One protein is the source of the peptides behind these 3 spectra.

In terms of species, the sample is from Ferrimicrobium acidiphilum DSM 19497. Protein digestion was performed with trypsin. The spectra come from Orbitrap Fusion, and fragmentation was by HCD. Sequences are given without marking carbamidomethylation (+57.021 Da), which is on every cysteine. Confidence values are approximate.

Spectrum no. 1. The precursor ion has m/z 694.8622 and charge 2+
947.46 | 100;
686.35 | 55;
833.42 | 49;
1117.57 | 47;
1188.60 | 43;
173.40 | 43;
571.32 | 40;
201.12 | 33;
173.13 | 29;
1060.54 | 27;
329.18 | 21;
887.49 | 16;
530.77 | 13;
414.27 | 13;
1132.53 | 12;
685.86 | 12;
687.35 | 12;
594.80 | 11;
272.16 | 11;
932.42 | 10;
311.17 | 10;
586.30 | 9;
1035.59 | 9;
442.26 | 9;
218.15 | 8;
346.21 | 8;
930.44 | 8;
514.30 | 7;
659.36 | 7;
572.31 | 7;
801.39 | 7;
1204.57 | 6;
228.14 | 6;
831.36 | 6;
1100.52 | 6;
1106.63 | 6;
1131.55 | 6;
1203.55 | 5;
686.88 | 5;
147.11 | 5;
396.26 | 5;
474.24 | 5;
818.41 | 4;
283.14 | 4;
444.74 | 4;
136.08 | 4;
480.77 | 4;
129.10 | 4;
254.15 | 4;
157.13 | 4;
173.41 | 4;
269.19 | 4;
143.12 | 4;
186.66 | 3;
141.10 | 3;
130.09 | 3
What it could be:
1. SLAGLNFDGPAQAK [very strong]
Labelled peaks:
y1-H2O	129.10
y1-NH3	130.09
y1	147.11
a2	173.13
b2	201.12
y2	218.15
int LN	228.14
b3-H2O	254.15
b3	272.16
b4-H2O	311.17
b4	329.18
y3	346.21
a5	414.27
b5	442.26
y9^2+	474.24
y5	514.30
y10^2+	530.77
y6	571.32
y12-NH3^2+	586.30
y12^2+	594.80
prec-H2O^2+	685.86
y7	686.35
b8-NH3	801.39
b8	818.41
y8	833.42
y9-NH3	930.44
y9	947.46
y10	1060.54
y11	1117.57
y12	1188.60

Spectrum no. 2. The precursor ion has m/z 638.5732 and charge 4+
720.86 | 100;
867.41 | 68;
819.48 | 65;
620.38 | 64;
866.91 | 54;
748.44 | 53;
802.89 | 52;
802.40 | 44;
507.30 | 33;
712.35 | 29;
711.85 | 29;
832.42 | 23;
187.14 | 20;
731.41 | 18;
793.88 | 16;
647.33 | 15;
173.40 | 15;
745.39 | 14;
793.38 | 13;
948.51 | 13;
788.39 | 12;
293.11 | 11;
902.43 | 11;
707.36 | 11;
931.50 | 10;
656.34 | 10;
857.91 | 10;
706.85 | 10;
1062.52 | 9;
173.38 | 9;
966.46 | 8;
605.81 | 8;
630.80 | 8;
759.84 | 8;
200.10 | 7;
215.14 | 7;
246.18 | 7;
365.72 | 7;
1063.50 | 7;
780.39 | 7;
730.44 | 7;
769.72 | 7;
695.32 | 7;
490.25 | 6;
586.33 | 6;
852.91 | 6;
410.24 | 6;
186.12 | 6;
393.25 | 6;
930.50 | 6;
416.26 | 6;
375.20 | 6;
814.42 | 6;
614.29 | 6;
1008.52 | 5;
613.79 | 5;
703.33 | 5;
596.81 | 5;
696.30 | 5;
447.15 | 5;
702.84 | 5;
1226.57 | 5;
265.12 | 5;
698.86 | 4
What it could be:
1. TLGKDAIDGHTTTEYEAQINFVK [very strong]
Labelled peaks:
int GK	186.12
a2	187.14
int AQ	200.10
b2	215.14
y2	246.18
int EY-CO	265.12
int EY	293.11
int INF	375.20
y3	393.25
y7^2+	410.24
y4	507.30
b6	586.33
b12-H2O^2+	596.81
b12^2+	605.81
y5	620.38
b13-H2O^2+	647.33
b13^2+	656.34
b14-H2O^2+	711.85
b14-NH3^2+	712.35
b14^2+	720.86
y6-NH3	731.41
y6	748.44
b15-H2O^2+	793.38
b15-NH3^2+	793.88
b15^2+	802.40
b8	814.42
y7	819.48
b16-H2O^2+	857.91
b16^2+	866.91
b16^2+ isotope	867.41
b17^2+	902.43
y8-H2O	930.50
y8-NH3	931.50
y8	948.51
b18^2+	966.46
b10	1008.52

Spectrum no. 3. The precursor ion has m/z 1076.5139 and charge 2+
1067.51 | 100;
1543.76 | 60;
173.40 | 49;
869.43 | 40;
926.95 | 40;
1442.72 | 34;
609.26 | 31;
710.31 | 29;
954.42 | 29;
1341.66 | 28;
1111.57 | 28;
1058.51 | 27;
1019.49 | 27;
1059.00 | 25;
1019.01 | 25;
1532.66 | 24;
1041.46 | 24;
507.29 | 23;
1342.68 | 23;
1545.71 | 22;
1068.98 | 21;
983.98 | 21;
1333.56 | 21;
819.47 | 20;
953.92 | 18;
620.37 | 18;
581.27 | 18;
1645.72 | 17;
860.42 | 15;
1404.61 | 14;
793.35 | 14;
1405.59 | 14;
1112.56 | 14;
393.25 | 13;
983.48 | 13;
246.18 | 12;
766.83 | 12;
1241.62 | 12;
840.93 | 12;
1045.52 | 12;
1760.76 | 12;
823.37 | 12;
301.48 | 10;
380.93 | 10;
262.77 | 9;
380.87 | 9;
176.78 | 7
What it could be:
1. DAIDGHTTTEYEAQINFVK [very strong]
Labelled peaks:
y2	246.18
y3	393.25
y4	507.29
a6	581.27
b6	609.26
y5	620.37
b7	710.31
b14^2+	766.83
b8-H2O	793.35
y7	819.47
b15^2+	823.37
y15-H2O^2+	860.42
y15^2+	869.43
y16^2+	926.95
b17^2+	953.92
b17^2+ isotope	954.42
y17^2+	983.48
y17^2+ isotope	983.98
y18^2+	1019.01
b10	1041.46
prec-H2O^2+	1067.51
y9	1111.57
b12	1333.56
y11	1341.66
b13	1404.61
y12	1442.72
b14	1532.66
y13	1543.76
b15	1645.72

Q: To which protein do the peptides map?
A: Lipoprotein LprG (FEAC_11590, A0A0D8FUR9).

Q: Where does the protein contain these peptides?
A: TLGKDAIDGHTTTEYEAQINFVK (178-200), DAIDGHTTTEYEAQINFVK (182-200), SLAGLNFDGPAQAK (217-230).

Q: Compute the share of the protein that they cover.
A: Out of 305 residues, 37; that is 12%.